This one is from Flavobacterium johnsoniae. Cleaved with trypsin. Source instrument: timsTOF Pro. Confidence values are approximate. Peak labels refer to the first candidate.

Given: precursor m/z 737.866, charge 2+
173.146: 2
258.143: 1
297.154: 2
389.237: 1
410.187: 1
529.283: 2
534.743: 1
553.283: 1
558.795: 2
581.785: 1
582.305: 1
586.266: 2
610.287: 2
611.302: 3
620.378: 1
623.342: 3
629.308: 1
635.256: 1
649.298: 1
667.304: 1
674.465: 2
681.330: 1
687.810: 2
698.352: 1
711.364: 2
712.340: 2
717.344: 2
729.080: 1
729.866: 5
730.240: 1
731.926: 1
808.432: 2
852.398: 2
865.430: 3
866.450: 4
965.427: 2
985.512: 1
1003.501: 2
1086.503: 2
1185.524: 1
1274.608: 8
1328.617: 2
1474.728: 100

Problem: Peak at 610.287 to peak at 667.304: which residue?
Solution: The step is 57.017; glycine (G) has residue mass 57.021 and matches it.

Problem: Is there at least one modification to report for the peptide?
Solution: Negative.

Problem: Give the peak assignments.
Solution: {"1474.728": "precursor", "1274.608": "y12", "623.342": "y5", "865.430": "y8", "1328.617": "b13", "808.432": "y7", "610.287": "b6", "297.154": "b3-H2O", "852.398": "b9", "1086.503": "b11", "681.330": "y13^2+", "258.143": "y2-H2O", "629.308": "y12-NH3^2+", "667.304": "b7", "534.743": "b11-H2O^2+", "389.237": "y3", "649.298": "b7-H2O"}

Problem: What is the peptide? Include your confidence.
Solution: LSNGTHGGQFSLEK, probability 0.99

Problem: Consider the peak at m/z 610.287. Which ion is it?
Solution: m/z 610.287, ion b6, the first 6 residues (LSNGTH), charge 1+.